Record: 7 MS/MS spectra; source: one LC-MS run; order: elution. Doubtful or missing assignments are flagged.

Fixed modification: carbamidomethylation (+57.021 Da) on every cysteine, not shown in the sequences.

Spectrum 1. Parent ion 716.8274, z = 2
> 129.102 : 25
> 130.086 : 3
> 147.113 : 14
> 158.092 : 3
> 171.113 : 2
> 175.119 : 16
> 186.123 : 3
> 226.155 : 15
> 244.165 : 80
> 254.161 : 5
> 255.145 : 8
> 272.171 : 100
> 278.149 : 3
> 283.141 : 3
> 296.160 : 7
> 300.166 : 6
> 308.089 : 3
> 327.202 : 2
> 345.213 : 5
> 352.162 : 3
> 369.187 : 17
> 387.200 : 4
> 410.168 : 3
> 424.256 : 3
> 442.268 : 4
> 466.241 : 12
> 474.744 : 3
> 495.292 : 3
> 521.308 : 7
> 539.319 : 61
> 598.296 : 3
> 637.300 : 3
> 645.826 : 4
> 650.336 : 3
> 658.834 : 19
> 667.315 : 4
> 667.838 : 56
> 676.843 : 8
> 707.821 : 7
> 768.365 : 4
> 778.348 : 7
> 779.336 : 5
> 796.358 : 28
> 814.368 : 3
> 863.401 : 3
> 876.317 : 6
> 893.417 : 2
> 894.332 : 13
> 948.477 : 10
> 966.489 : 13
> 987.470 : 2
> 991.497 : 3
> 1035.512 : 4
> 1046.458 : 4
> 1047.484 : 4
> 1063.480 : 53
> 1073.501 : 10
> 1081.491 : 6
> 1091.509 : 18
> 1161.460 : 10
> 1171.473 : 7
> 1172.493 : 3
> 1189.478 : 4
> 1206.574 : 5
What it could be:
* KGNS(+79.97)PNSEPPTPK	moderate, 70%
* KGNSPNS(+79.97)EPPTPK	very weak, 25%
These differ only in where the modification sits.
Protein match: Protein PRRC2A (PRRC2A, P48634) | Neutral mass: 1431.640 Da
Fragment matches, assuming the first: y1-H2O = 129.102 | y1-NH3 = 130.086 | y1 = 147.113 | b2 = 186.123 | y2-H2O = 226.155 | y2 = 244.165 | a3 = 272.171 | PPT-H2O internal = 278.149 | b3-NH3 = 283.141 | PPT internal = 296.160 | b3 = 300.166 | y3-H2O = 327.202 | y3 = 345.213 | b4-H3PO4 = 369.187 | y4-H2O = 424.256 | y4 = 442.268 | b5-H3PO4 = 466.241 | y9-H2O²⁺ = 474.744 | y5-H2O = 521.308 | y5 = 539.319 | b7-H3PO4 = 667.315 | precursor-H3PO4²⁺ = 667.838 | precursor-H2O²⁺ = 707.821 | b8-H3PO4 = 796.358 | b8-H2O = 876.317 | b9-H3PO4 = 893.417 | b8 = 894.332 | y9-H2O = 948.477 | y9 = 966.489 | y10-H3PO4 = 1035.512 | b11-H3PO4 = 1091.509 | b11-H2O = 1171.473 | b11 = 1189.478 | y12-H3PO4 = 1206.574

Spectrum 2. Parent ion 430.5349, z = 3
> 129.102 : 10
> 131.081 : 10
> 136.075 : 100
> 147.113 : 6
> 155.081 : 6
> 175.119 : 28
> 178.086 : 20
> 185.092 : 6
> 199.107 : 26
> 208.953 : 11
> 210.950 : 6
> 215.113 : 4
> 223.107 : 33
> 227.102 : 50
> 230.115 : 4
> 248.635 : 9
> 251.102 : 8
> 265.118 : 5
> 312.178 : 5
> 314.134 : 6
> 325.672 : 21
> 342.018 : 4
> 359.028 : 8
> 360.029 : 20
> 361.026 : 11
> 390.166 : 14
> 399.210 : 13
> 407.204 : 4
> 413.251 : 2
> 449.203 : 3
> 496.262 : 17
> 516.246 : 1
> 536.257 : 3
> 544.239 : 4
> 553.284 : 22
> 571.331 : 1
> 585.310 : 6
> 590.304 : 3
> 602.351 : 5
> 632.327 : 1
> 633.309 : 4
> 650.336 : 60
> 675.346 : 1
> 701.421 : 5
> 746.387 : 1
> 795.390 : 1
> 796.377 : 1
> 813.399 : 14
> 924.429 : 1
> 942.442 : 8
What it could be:
* YSPEYPGPSHR	very strong, 99%
PTMs: none | Elemental formula: C58H80N16O18 | Cleavages seen: 9 of 10 | Neutral mass: 1288.583 Da
Fragment matches: Y immonium = 136.075 | PG internal = 155.081 | y1 = 175.119 | SP internal = 185.092 | PE-CO internal = 199.107 | a2 = 223.107 | PE internal = 227.102 | y4²⁺ = 248.635 | b2 = 251.102 | y2 = 312.178 | SPE internal = 314.134 | y6²⁺ = 325.672 | PEY internal = 390.166 | y3 = 399.210 | y7²⁺ = 407.204 | y4 = 496.262 | y5-NH3 = 536.257 | PEYPG internal = 544.239 | y5 = 553.284 | y6-H2O = 632.327 | y6-NH3 = 633.309 | y6 = 650.336 | y7-H2O = 795.390 | y7-NH3 = 796.377 | y7 = 813.399 | y8-H2O = 924.429 | y8 = 942.442

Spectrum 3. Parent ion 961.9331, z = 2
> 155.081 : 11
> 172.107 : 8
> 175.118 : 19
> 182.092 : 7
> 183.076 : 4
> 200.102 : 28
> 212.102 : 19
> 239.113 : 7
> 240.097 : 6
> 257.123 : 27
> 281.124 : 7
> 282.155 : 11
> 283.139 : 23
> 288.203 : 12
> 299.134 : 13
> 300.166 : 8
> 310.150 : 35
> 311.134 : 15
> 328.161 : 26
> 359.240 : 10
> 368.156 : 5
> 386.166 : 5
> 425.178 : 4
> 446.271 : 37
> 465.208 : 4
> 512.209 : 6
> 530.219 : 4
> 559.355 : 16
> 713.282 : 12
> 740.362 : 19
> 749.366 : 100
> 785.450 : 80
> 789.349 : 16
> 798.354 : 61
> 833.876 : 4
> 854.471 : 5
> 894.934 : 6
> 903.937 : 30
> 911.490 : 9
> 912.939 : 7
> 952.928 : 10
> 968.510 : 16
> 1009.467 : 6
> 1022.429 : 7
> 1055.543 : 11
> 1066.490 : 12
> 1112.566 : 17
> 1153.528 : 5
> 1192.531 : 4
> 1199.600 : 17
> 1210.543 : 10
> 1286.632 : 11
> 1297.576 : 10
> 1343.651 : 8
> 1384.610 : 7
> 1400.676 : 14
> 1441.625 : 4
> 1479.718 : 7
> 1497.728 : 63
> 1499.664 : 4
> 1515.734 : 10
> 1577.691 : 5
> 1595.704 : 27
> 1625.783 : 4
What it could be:
* QAGAPGGSSGSGGS(+79.97)PELSALR	very strong, 99%
PTMs: phosphorylation on S14 | Elemental formula: C74H124N25O33P | Cleavages seen: 16 of 20 | Protein match: Angiomotin-like protein 2 (AMOTL2, Q9Y2J4) | Neutral mass: 1921.852 Da
Fragment matches: PG internal = 155.081 | a2 = 172.107 | y1 = 175.118 | b2-H2O = 182.092 | b2-NH3 = 183.076 | b2 = 200.102 | PGG internal = 212.102 | b3-H2O = 239.113 | b3-NH3 = 240.097 | b3 = 257.123 | GAPG internal = 283.139 | y2 = 288.203 | PGGS internal = 299.134 | a4 = 300.166 | b4-H2O = 310.150 | b4-NH3 = 311.134 | b4 = 328.161 | y3 = 359.240 | PGGSS internal = 386.166 | y4 = 446.271 | b6-NH3 = 465.208 | y5 = 559.355 | y17-H3PO4²⁺ = 749.366 | y7 = 785.450 | y17-H2O²⁺ = 789.349 | y17²⁺ = 798.354 | y18²⁺ = 833.876 | y8-H3PO4 = 854.471 | y9-H3PO4 = 911.490 | precursor-H3PO4²⁺ = 912.939 | precursor-H2O²⁺ = 952.928 | y10-H3PO4 = 968.510 | y9 = 1009.467 | y11-H3PO4 = 1055.543 | y10 = 1066.490 | y12-H3PO4 = 1112.566 | y11 = 1153.528 | y12-H2O = 1192.531 | y13-H3PO4 = 1199.600 | y12 = 1210.543 | y14-H3PO4 = 1286.632 | y13 = 1297.576 | y15-H3PO4 = 1343.651 | y14 = 1384.610 | y16-H3PO4 = 1400.676 | y15 = 1441.625 | y17-H3PO4 = 1497.728 | y17-H2O = 1577.691 | y17 = 1595.704 | y19-H3PO4 = 1625.783

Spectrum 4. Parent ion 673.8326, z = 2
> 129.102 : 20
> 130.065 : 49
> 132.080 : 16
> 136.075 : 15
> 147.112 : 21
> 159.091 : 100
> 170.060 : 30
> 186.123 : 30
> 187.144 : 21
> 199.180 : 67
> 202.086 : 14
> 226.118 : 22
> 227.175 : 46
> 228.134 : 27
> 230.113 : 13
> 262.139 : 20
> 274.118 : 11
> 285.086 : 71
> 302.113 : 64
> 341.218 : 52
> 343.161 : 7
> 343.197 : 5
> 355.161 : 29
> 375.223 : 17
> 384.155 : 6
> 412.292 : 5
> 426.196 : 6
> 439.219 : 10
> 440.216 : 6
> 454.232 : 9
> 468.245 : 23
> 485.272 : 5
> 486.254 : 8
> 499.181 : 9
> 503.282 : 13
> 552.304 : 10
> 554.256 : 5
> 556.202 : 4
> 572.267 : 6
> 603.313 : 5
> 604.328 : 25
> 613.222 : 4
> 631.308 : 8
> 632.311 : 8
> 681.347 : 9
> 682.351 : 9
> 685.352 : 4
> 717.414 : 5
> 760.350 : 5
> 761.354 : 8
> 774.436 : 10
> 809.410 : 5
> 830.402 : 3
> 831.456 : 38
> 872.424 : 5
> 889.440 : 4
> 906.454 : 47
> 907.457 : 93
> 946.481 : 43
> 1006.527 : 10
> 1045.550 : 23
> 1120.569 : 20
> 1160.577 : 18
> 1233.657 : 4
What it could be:
* WDVDGGLTQIDK	very strong, 99%
PTMs: none | Elemental formula: C59H91N15O21 | Cleavages seen: 11 of 11 | Neutral mass: 1345.651 Da
Fragment matches: y1-H2O = 129.102 | y1 = 147.112 | W immonium = 159.091 | GGL internal = 228.134 | y2 = 262.139 | a2 = 274.118 | b2 = 302.113 | DGGL internal = 343.161 | LTQ internal = 343.197 | y3 = 375.223 | y4-H2O = 485.272 | y4-NH3 = 486.254 | y4 = 503.282 | y5 = 604.328 | y6 = 717.414 | y7 = 774.436 | y8 = 831.456 | y9 = 946.481 | y10 = 1045.550 | y11 = 1160.577

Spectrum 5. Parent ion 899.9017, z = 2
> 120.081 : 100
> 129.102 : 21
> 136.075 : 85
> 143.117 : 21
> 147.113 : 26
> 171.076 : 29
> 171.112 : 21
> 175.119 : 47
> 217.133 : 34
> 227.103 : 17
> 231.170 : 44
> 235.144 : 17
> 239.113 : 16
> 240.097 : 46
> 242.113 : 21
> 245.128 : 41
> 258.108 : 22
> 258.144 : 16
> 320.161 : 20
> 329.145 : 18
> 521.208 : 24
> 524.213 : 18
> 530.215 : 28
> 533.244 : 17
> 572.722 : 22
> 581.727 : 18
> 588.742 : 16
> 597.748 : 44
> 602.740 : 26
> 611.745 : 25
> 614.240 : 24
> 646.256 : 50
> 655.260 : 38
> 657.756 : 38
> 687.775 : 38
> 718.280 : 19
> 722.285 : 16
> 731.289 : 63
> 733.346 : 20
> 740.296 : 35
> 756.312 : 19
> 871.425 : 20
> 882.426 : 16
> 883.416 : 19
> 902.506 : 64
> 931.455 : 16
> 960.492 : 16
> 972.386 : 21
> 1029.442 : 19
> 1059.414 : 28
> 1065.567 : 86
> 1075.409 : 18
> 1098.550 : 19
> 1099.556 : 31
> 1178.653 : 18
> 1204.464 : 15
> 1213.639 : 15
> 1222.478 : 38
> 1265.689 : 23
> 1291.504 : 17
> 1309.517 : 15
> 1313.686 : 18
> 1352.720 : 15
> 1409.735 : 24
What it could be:
* FPMADGHTDSYSTSAVL	strong, 85%
PTMs: none | Elemental formula: C78H115N19O28S | Cleavages seen: 7 of 16 | Protein match: Liprin-alpha-1 (PPFIA1, Q13136) | Neutral mass: 1797.789 Da
Fragment matches: F immonium = 120.081 | Y immonium = 136.075 | a2 = 217.133 | y2 = 231.170 | b2 = 245.128 | SAV internal = 258.144 | b10-H2O²⁺ = 521.208 | b10²⁺ = 530.215 | b11-H2O²⁺ = 602.740 | b11²⁺ = 611.745 | b12-H2O²⁺ = 646.256 | b12²⁺ = 655.260 | b14-H2O²⁺ = 740.296 | b7 = 756.312 | b9 = 972.386 | b10 = 1059.414 | b11-H2O = 1204.464 | b11 = 1222.478 | b12-H2O = 1291.504 | b12 = 1309.517

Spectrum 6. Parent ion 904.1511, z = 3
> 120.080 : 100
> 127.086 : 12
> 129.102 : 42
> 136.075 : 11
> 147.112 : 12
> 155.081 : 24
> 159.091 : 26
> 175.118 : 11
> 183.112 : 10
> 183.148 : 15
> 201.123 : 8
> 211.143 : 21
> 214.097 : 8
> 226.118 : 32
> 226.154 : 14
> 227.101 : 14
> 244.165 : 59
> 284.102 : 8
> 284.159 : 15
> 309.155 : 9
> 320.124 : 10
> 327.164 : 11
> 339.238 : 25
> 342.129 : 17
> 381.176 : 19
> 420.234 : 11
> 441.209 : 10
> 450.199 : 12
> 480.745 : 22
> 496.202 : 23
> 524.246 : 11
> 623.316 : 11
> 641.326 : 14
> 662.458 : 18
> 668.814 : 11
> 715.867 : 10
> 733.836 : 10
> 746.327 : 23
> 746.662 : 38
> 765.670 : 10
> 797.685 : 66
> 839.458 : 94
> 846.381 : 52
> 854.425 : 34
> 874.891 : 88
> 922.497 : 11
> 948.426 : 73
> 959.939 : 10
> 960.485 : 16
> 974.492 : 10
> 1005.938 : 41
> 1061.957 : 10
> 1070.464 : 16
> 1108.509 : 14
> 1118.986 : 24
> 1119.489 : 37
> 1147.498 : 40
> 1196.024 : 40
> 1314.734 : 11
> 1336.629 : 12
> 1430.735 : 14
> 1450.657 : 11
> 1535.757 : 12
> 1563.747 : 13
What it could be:
* ISTPQTNTVPIKPLIST(+79.97)PPVSSQPK	weak, 45%
* ISTPQTNTVPIKPLIS(+79.97)TPPVSSQPK	weak, 40%
These differ only in where the modification sits.
Protein match: WW domain-containing adapter protein with coiled-coil (WAC, Q9BTA9) | Neutral mass: 2709.431 Da
Fragment matches, assuming the first: y1-H2O = 129.102 | y1 = 147.112 | b2-H2O = 183.112 | b2 = 201.123 | y2-H2O = 226.154 | y2 = 244.165 | b3-H2O = 284.159 | y8²⁺ = 420.234 | y13²⁺ = 715.867 | y8 = 839.458 | y9-H3PO4 = 922.497 | y13 = 1430.735

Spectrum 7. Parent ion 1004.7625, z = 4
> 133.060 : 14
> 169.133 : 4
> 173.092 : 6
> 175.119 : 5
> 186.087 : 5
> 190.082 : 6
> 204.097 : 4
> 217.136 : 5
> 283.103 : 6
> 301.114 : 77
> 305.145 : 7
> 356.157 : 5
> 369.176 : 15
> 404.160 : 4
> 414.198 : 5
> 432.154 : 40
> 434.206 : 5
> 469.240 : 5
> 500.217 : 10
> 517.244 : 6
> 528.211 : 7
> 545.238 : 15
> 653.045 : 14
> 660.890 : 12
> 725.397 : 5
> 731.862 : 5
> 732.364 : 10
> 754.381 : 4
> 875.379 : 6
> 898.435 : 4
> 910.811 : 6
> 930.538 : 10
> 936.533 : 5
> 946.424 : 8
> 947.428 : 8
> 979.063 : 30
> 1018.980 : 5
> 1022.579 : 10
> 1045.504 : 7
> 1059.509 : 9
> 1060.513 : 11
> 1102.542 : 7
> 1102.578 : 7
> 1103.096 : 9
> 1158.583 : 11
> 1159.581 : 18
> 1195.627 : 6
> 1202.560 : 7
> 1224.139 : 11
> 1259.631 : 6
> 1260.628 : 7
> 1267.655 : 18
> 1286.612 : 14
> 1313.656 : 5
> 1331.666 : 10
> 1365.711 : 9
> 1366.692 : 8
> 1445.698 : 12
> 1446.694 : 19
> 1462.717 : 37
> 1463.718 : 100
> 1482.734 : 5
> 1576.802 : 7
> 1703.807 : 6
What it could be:
* RGPLSQN(+0.98)GSFGPSPVSGGECSPPLTVEPPVRPLSATLNR	strong, 90%
PTMs: deamidation on N7 | Elemental formula: C173H279N51O57S | Cleavages seen: 12 of 38 | Protein match: Transport and Golgi organization protein 1 homolog (MIA3, Q5JRA6) | Neutral mass: 4015.021 Da
Fragment matches: y1 = 175.119 | QN(+0.98)G internal = 301.114 | y18³⁺ = 653.045 | y12²⁺ = 660.890 | b7 = 754.381 | b9 = 898.435 | y26³⁺ = 910.811 | y17²⁺ = 930.538 | y18²⁺ = 979.063 | y19²⁺ = 1022.579 | b10 = 1045.504 | y22²⁺ = 1195.627 | y23²⁺ = 1224.139 | y24²⁺ = 1267.655 | b13 = 1286.612 | y26²⁺ = 1365.711 | b15 = 1482.734

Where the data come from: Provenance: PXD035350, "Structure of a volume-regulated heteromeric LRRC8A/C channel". The study covers Homo sapiens and Mus musculus. Protein cleavage by trypsin. The instrument was Orbitrap Exploris 480.